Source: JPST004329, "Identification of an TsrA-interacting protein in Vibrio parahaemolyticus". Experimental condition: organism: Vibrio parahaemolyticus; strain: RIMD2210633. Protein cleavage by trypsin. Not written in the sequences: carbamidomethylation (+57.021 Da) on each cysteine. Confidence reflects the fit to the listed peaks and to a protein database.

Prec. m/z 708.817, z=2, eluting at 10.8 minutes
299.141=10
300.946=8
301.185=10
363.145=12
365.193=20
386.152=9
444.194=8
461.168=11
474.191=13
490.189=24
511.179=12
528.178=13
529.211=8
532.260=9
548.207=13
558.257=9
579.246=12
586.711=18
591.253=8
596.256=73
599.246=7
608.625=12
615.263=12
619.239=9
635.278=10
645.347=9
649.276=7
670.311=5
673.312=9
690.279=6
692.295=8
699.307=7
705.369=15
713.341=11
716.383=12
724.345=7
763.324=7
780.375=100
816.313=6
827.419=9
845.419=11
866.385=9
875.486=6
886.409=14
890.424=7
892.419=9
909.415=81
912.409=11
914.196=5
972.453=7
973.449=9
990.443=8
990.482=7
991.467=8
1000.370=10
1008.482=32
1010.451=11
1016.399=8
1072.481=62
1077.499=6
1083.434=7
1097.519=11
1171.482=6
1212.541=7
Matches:
- EGASYEAICAAM(+15.99)K - very likely
Modified residues: oxidation on M12
Elemental formula: C58H93N15O22S2
Theoretical neutral mass: 1415.6061 Da
Cleavages seen: 4 of 12
Observed mass: 1415.619 Da
Peak labels: 596.256 y5, 780.375 y7, 909.415 y8, 1072.481 y9, 301.185 y3-CH4SO, 845.419 y8-CH4SO, 1008.482 y9-CH4SO, 1212.541 y11-H2O, 635.278 y12-H2O(2+), 490.189 b5-H2O, 619.239 b6-H2O, 690.279 b7-H2O